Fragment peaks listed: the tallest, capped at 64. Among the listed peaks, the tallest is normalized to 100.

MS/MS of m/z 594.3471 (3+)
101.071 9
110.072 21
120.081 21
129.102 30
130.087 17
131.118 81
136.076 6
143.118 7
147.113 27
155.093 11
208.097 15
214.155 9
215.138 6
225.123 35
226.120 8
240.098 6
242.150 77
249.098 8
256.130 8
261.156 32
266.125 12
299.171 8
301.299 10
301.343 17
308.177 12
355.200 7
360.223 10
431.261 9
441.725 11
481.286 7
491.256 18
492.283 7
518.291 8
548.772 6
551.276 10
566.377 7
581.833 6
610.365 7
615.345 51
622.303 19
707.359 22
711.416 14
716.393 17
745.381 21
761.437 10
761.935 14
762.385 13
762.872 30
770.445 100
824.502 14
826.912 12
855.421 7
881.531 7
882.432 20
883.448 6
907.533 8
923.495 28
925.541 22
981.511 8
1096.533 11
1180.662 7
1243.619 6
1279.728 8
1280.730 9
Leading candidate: LQPTRAALTLTPSAVNK (prob. 0.99)
Molecular formula: C78H137N23O24
Calculated monoisotopic mass: 1780.0207 Da
Cleavages seen: 8 of 16
Residues whose order the peaks leave open: L1-Q2, P3-L10
Matched peaks:
immonium Q	101.071
y1-H2O	129.102
y1-NH3	130.087
y1	147.113
a2	214.155
internal LT	215.138
b2-NH3	225.123
internal QP	226.120
b2	242.150
internal PSA	256.130
y2	261.156
y6-H2O^2	299.171
y6^2	308.177
internal PSAV	355.200
y3	360.223
y4	431.261
y5	518.291
internal PTRAAL	610.365
y6	615.345
y7	716.393
y15-H2O^2	761.437
y15-NH3^2	761.935
y15^2	770.445

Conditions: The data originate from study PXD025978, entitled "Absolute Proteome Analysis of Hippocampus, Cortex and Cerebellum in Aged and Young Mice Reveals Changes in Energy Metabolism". Sample from Mus musculus. Recorded for this sample: strain: C57BL/10J; extract: SDS lysate, MED FASP LysC and trypsin digest. Digestion was done with trypsin. Setup: Q Exactive HF, HCD.